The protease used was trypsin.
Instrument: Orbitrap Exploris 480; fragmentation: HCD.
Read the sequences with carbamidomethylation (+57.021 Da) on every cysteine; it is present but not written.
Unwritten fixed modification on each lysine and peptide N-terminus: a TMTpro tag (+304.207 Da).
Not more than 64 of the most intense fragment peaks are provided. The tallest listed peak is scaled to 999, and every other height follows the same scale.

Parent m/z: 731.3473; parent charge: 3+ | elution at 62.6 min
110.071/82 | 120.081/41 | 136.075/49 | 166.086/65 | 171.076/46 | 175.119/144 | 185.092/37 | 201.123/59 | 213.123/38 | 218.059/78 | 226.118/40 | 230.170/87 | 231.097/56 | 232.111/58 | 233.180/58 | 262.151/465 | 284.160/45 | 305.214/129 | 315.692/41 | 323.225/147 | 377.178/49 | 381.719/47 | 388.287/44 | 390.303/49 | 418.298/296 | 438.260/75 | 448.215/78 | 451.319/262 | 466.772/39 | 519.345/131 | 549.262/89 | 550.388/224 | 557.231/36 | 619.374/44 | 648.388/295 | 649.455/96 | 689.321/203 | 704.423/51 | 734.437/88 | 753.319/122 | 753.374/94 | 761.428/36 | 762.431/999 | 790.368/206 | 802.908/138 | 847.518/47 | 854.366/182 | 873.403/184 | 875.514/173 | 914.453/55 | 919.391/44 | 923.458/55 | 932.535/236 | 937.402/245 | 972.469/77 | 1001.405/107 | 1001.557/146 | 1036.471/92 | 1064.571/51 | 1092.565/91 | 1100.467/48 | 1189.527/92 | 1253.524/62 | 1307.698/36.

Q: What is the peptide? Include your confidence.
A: {"ITENIGCVM[Oxidation]TGM[Oxidation]TADSR": "secure"}

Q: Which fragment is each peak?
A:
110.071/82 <unknown> | 120.081/41 <unknown> | 136.075/49 <unknown> | 166.086/65 <unknown> | 171.076/46 <unknown> | 175.119/144 <y1> | 185.092/37 <unknown> | 201.123/59 <unknown> | 213.123/38 <unknown> | 218.059/78 <internal-GC> | 226.118/40 <unknown> | 230.170/87 <unknown> | 231.097/56 <internal-TE> | 232.111/58 <unknown> | 233.180/58 <unknown> | 262.151/465 <y2> | 284.160/45 <unknown> | 305.214/129 <tag ion> | 315.692/41 <unknown> | 323.225/147 <unknown> | 377.178/49 <y3> | 381.719/47 <unknown> | 388.287/44 <unknown> | 390.303/49 <a1> | 418.298/296 <b1> | 438.260/75 <unknown> | 448.215/78 <y4> | 451.319/262 <unknown> | 466.772/39 <unknown> | 519.345/131 <b2> | 549.262/89 <y5> | 550.388/224 <unknown> | 557.231/36 <unknown> | 619.374/44 <unknown> | 648.388/295 <b3> | 649.455/96 <unknown> | 689.321/203 <y7-CH4SO> | 704.423/51 <unknown> | 734.437/88 <a4> | 753.319/122 <y7> | 753.374/94 <unknown> | 761.428/36 <unknown> | 762.431/999 <b4> | 790.368/206 <y8-CH4SO> | 802.908/138 <unknown> | 847.518/47 <a5> | 854.366/182 <y8> | 873.403/184 <unknown> | 875.514/173 <b5> | 914.453/55 <unknown> | 919.391/44 <unknown> | 923.458/55 <unknown> | 932.535/236 <b6> | 937.402/245 <y9-CH4SO> | 972.469/77 <unknown> | 1001.405/107 <y9> | 1001.557/146 <unknown> | 1036.471/92 <y10-CH4SO> | 1064.571/51 <a7> | 1092.565/91 <b7> | 1100.467/48 <y10> | 1189.527/92 <unknown> | 1253.524/62 <y12-CH4SO> | 1307.698/36 <unknown>.

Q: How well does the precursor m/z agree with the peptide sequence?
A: The computed m/z is 731.3487; the error is therefore -2.0 ppm.

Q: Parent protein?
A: Proteasome subunit alpha type-6 (PSMA6, P60900), residues 72 to 88.